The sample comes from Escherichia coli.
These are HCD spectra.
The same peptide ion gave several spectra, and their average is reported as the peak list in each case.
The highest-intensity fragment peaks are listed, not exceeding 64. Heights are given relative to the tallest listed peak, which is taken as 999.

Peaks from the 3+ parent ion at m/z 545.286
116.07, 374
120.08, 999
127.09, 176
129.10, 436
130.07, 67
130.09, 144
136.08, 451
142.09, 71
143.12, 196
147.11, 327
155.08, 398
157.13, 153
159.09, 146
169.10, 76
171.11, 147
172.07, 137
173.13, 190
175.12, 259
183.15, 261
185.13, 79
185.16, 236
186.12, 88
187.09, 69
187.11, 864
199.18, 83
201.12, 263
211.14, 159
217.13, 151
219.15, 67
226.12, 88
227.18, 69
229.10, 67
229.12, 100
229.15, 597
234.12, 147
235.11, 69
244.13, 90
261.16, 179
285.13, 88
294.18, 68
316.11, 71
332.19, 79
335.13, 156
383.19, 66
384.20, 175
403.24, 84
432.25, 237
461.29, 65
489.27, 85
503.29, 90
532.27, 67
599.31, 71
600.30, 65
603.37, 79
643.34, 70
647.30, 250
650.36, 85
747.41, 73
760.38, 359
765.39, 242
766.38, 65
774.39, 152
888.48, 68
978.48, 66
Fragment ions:
147.11 → y1
261.16 → y2
332.19 → y3
532.27 → y5
647.30 → y6
760.38 → y7
650.36 → y12++
172.07 → b2
335.13 → b3
129.10 → y1-H2O
130.09 → y1-NH3
244.13 → y2-NH3
316.11 → internal DEA
136.08 → immonium Y
Rank 1: GNYLVDVILDEAANK
Probability correct: 99%
Calculated mass: 1632.8359 Da; Bonds covered: 8 of 14; Source protein: 6-phosphogluconate dehydrogenase, decarboxylating (gnd, P00350); Organism: Escherichia coli; Order taken from the database: G1-N2, L4-I8, E11-A12